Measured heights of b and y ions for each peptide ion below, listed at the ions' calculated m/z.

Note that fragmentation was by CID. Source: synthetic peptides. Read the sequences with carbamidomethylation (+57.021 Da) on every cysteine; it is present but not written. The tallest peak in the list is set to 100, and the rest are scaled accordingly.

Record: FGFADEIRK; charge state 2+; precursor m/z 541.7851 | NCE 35
[205.097,18] (b2);
[303.214,13] (y2);
[330.687,4] (y5²⁺);
[352.166,31] (b3);
[366.206,10] (y6²⁺);
[416.298,40] (y3);
[423.203,10] (b4);
[439.740,100] (y7²⁺);
[468.251,92] (y8²⁺);
[545.341,8] (y4);
[660.367,73] (y5);
[667.272,8] (b6);
[731.405,85] (y6);
[780.356,4] (b7);
[878.473,16] (y7);
[935.495,15] (y8);
[936.457,28] (b8)

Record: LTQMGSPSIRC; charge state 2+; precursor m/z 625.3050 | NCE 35
[215.139,2] (b2);
[316.663,5] (y5²⁺);
[335.150,22] (y2);
[343.198,19] (b3);
[454.210,8] (y8²⁺);
[474.238,33] (b4);
[518.239,39] (y9²⁺);
[531.260,21] (b5);
[535.266,12] (y4);
[536.284,21] (b10²⁺);
[568.763,31] (y10²⁺);
[618.292,8] (b6);
[632.318,95] (y5);
[715.344,1] (b7);
[719.350,31] (y6);
[776.372,100] (y7);
[802.376,3] (b8);
[907.412,40] (y8);
[915.460,22] (b9);
[1035.471,9] (y9);
[1071.562,12] (b10);
[1136.519,2] (y10)

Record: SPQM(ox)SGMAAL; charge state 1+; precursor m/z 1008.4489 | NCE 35
[460.186,9] (b4);
[547.218,8] (b5);
[549.270,2] (y6);
[604.240,5] (b6);
[696.305,7] (y7);
[735.280,22] (b7);
[806.317,56] (b8);
[824.364,17] (y8);
[877.354,100] (b9);
[921.417,3] (y9)

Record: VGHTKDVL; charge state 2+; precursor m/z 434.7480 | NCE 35
[132.102,3] (y1);
[231.170,4] (y2);
[288.174,1] (y5²⁺);
[294.156,11] (b3);
[319.666,5] (b6²⁺);
[346.197,5] (y3);
[356.703,100] (y6²⁺);
[369.201,65] (b7²⁺);
[385.214,23] (y7²⁺);
[395.204,5] (b4);
[474.292,3] (y4);
[523.299,3] (b5);
[575.340,16] (y5);
[638.326,5] (b6);
[712.399,3] (y6);
[737.394,15] (b7);
[769.420,4] (y7)

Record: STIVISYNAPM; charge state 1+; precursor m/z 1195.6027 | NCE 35
[514.324,2] (b5);
[595.254,1] (y5);
[682.286,5] (y6);
[764.419,2] (b7);
[795.371,3] (y7);
[878.462,6] (b8);
[894.439,1] (y8);
[949.499,100] (b9);
[1046.552,4] (b10)

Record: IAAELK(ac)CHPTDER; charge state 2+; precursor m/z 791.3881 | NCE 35
[304.162,59] (y2);
[385.208,8] (b4);
[414.718,1] (b7²⁺);
[419.188,4] (y3);
[457.693,2] (y7²⁺);
[498.292,5] (b5);
[520.236,5] (y4);
[542.746,6] (y8²⁺);
[582.298,1] (b10²⁺);
[599.288,19] (y9²⁺);
[617.289,90] (y5);
[639.811,3] (b11²⁺);
[663.809,12] (y10²⁺);
[668.398,14] (b6);
[699.328,26] (y11²⁺);
[704.332,2] (b12²⁺);
[734.846,13] (y12²⁺);
[754.348,36] (y6);
[828.428,6] (b7);
[914.378,49] (y7);
[965.487,62] (b8);
[1062.540,1] (b9);
[1084.484,34] (y8);
[1163.588,5] (b10);
[1197.568,15] (y9);
[1278.615,100] (b11);
[1326.611,1] (y10);
[1397.648,1] (y11);
[1407.657,9] (b12)

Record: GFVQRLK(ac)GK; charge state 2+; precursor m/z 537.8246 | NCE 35
[204.134,25] (y2);
[205.097,15] (b2);
[304.166,7] (b3);
[374.240,25] (y3);
[386.245,10] (y6²⁺);
[432.224,2] (b4);
[435.780,56] (y7²⁺);
[436.261,13] (b7²⁺);
[464.772,2] (b8²⁺);
[487.324,16] (y4);
[509.314,13] (y8²⁺);
[588.325,21] (b5);
[643.425,27] (y5);
[701.409,28] (b6);
[771.484,42] (y6);
[870.552,23] (y7);
[871.515,100] (b7);
[928.536,32] (b8)

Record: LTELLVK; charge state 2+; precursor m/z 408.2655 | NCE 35
[147.113,4] (y1);
[215.139,28] (b2);
[246.181,6] (y2);
[344.182,1] (b3);
[359.265,4] (y3);
[457.266,1] (b4);
[472.349,9] (y4);
[570.350,3] (b5);
[601.392,100] (y5);
[669.418,4] (b6);
[702.440,37] (y6)

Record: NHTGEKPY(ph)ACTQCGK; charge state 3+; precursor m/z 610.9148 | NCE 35
[204.134,1] (y2);
[252.109,22] (b2);
[353.157,3] (b3);
[364.165,5] (y3);
[492.223,3] (y4);
[504.203,2] (b8²⁺);
[534.188,2] (y8²⁺);
[539.221,6] (b5);
[539.721,3] (b9²⁺);
[582.714,87] (y9²⁺);
[593.271,72] (y5);
[646.762,13] (y10²⁺);
[667.316,11] (b6);
[670.260,2] (b11²⁺);
[734.290,3] (b12²⁺);
[739.794,60] (y12²⁺);
[753.302,4] (y6);
[790.318,100] (y13²⁺);
[814.305,2] (b13²⁺);
[824.339,5] (y7);
[842.816,3] (b14²⁺);
[1164.421,9] (y9)

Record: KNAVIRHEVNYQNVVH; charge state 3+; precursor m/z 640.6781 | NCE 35
[243.145,1] (b2);
[255.145,3] (y2);
[341.722,2] (b6²⁺);
[410.251,4] (b7²⁺);
[413.251,1] (b4);
[468.257,2] (y4);
[474.772,4] (b8²⁺);
[524.307,5] (b9²⁺);
[526.335,1] (b5);
[581.328,2] (b10²⁺);
[596.315,4] (y5);
[619.799,6] (y10²⁺);
[662.860,4] (b11²⁺);
[697.850,2] (y11²⁺);
[726.889,3] (b12²⁺);
[754.392,9] (y12²⁺);
[759.378,2] (y6);
[783.910,9] (b13²⁺);
[803.926,8] (y13²⁺);
[819.495,10] (b7);
[833.445,29] (b14²⁺);
[839.445,17] (y14²⁺);
[873.421,6] (y7);
[882.979,100] (b15²⁺);
[896.466,57] (y15²⁺);
[972.490,2] (y8)

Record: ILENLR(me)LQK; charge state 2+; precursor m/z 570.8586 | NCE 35
[227.175,25] (b2);
[275.171,3] (y2);
[336.232,2] (y5²⁺);
[356.218,10] (b3);
[377.235,6] (b6²⁺);
[388.255,12] (y3);
[393.253,19] (y6²⁺);
[457.775,78] (y7²⁺);
[470.261,10] (b4);
[497.806,19] (b8²⁺);
[514.317,83] (y8²⁺);
[558.372,28] (y4);
[583.345,7] (b5);
[671.456,16] (y5);
[753.462,24] (b6);
[785.499,53] (y6);
[866.546,25] (b7);
[914.542,100] (y7);
[994.604,58] (b8);
[1027.626,5] (y8)